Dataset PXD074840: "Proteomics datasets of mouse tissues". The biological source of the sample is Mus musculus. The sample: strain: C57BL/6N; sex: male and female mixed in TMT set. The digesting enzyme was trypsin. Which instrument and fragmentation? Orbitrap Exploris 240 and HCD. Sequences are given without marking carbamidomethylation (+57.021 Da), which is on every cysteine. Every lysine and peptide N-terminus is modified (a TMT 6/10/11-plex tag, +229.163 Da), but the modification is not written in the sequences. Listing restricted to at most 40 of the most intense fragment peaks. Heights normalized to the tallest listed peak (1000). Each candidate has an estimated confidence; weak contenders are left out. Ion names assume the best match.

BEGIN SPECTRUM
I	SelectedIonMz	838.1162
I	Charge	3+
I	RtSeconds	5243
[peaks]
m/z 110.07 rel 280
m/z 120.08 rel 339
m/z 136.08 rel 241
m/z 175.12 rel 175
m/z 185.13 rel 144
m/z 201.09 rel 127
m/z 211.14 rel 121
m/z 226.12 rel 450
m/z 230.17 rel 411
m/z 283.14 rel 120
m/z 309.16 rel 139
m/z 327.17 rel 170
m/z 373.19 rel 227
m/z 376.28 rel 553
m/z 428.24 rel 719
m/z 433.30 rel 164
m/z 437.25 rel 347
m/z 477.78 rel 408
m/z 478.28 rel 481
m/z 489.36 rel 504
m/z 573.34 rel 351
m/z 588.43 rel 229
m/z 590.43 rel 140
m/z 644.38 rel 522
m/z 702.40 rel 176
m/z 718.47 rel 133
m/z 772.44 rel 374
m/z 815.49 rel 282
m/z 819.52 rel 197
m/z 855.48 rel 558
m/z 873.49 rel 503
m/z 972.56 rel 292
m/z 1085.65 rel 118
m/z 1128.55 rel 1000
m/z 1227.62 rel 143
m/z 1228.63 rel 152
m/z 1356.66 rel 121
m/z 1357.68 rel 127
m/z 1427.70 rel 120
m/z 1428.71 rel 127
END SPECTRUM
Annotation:
120.08	Imm-F
136.08	Imm-Y
175.12	y1
185.13	int. LA
201.09	int. AE
230.17	intact tag
309.16	int. PTQ-H2O
327.17	int. PTQ
573.34	b3
644.38	b4
772.44	b5
855.48	b6-H2O
873.49	b6
972.56	b7
1085.65	b8
1128.55	y9
1227.62	y10
1228.63	y10 isotope
1356.66	y11
1427.70	y12
1428.71	y12 isotope
Assignment: ETLAQTVLAEVPTQMVSYFR
How sure: near certain, 99%
Formula: C110[13C]4H183N26[15N]O34S
Monoisotopic mass: 2511.3246 Da
Share of listed intensity explained: 52%
Cleavages seen: 10 of 19
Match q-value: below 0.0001